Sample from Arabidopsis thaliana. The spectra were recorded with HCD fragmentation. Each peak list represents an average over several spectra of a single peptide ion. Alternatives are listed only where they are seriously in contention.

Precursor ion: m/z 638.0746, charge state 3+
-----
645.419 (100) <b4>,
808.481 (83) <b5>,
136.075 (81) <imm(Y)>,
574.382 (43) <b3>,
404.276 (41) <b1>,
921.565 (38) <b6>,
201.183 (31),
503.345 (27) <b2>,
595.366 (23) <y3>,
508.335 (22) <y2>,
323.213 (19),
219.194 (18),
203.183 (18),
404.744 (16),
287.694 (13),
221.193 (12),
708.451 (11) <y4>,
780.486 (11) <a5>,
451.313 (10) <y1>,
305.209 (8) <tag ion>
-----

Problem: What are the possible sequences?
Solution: [iTRAQ8plex]-VVAAYLLAVLSGK[iTRAQ8plex]
Probability: 99%
Close rivals: n/a

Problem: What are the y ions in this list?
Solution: y1, y2, y3 and y4.

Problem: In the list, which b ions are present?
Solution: b1, b2, b3, b4, b5 and b6.